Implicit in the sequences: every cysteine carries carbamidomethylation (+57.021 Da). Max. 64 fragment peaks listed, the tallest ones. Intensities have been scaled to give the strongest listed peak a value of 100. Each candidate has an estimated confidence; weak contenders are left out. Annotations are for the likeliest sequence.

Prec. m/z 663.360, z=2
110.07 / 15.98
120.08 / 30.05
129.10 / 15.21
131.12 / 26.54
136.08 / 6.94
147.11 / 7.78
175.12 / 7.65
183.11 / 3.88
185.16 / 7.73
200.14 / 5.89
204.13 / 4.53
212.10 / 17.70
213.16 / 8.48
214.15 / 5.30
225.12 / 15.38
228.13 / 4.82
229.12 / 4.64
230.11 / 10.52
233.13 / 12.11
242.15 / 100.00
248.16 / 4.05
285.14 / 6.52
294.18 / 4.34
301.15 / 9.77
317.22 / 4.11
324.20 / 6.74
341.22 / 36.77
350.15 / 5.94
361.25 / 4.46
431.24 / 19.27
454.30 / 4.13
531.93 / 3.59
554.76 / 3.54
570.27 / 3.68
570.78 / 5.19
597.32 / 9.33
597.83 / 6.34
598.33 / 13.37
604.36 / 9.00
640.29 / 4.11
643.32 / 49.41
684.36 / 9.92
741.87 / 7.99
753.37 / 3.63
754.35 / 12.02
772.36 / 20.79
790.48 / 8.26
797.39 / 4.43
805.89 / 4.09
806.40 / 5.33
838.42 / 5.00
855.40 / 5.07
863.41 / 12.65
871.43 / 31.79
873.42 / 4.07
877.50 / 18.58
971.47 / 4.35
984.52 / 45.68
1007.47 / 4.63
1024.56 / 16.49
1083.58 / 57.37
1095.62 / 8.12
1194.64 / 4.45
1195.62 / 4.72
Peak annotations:
m/z 147.11: y(1)
m/z 294.18: y(2)
m/z 431.24: y(3)
m/z 643.32: y(5)
m/z 772.36: y(6)
m/z 871.43: y(7)
m/z 984.52: y(8)
m/z 1083.58: y(9)
m/z 242.15: b(2)
m/z 341.22: b(3)
m/z 454.30: b(4)
m/z 129.10: y(1)-H2O
m/z 754.35: y(6)-H2O
m/z 597.32: y(10)-H2O++
m/z 225.12: b(2)-NH3
m/z 324.20: b(3)-NH3
m/z 214.15: a(2)
m/z 185.16: int(VL-CO)
m/z 200.14: int(QV-CO)
m/z 213.16: int(VL)
m/z 228.13: int(QV)
m/z 229.12: int(VE)
m/z 285.14: int(HF)
m/z 350.15: int(PDH)
m/z 110.07: H immonium
m/z 120.08: F immonium
Sequences that fit:
1. IQVLVEPDHFK selected as M+1: probable, 90%
Modified residues: none | Elemental formula: C62H97N15O17 | Monoisotopic mass: 1323.7187 Da | Share of listed intensity explained: 64% | Organism: Homo sapiens | Residues whose order the peaks leave open: I1-Q2, P7-D8

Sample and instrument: The material is from Homo sapiens. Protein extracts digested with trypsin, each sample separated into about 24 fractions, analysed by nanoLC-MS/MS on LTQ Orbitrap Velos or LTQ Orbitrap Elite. Enzymatic digestion was performed using trypsin. Tandem mass spectra were obtained by HCD.